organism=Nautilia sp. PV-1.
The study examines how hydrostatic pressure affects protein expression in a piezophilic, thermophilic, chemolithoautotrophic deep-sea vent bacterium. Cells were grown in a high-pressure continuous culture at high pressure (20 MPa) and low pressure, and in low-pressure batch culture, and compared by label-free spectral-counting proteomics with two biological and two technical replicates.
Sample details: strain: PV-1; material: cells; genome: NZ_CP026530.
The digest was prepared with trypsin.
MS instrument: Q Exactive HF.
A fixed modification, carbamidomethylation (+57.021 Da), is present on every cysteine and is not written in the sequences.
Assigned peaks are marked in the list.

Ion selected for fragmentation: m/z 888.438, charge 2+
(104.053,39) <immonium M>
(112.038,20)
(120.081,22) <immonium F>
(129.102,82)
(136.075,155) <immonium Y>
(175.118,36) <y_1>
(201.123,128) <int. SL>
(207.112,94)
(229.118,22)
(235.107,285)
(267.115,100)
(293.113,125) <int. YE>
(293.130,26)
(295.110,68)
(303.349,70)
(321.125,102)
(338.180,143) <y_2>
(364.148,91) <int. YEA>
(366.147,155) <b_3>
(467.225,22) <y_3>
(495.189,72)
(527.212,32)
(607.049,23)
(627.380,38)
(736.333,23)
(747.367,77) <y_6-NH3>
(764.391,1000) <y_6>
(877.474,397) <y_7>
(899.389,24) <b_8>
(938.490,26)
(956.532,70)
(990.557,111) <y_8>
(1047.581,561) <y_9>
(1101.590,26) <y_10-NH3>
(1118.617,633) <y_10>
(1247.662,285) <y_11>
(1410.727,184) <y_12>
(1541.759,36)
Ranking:
* FAM(+15.99)YEAGLIPSLEYR | secure, 99%
Modifications: oxidation on M3
Chemical formula: C82H122N18O24S
Explained intensity: 78%
Bonds covered: 10 of 14